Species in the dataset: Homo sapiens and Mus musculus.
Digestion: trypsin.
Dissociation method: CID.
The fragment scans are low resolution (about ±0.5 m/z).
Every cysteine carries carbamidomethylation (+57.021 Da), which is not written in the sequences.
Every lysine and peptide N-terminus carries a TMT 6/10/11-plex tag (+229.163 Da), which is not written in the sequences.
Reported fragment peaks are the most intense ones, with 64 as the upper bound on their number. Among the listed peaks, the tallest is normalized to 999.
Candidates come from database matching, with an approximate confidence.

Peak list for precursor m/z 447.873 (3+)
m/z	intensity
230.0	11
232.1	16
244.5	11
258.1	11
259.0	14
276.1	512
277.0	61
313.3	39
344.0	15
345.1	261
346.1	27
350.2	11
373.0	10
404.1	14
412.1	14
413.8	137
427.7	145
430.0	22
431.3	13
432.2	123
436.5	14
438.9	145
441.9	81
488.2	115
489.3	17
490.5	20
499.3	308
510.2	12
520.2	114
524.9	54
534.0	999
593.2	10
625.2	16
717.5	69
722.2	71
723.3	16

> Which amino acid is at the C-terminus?
Arginine, written R.

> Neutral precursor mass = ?
1340.597 Da, i.e. (m/z − 1.00728) × 3.

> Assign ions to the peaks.
y2+ +TR: 276.1
y4+ +PD: 488.2
y5++ +H: 313.3
y8++ +PCD: 499.3
b1+ +D: 345.1
b5++: 427.7
b7++ +PD: 534.0
y6-H2O+: 722.2
y4+ isotope: 489.3
y6-H2O+ isotope: 723.3

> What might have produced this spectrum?
DPCDHPDTR 99%

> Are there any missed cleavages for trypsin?
Count: 0.

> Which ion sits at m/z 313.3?
m/z 313.3 corresponds to y5++, i.e. the last 5 residues (HPDTR), charge 2+.

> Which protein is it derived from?
UMP-CMP kinase 2, mitochondrial (Cmpk2, Q3U5Q7, Mus musculus), residues 135 to 143.

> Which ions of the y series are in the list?
y2, y4, y5 and y8.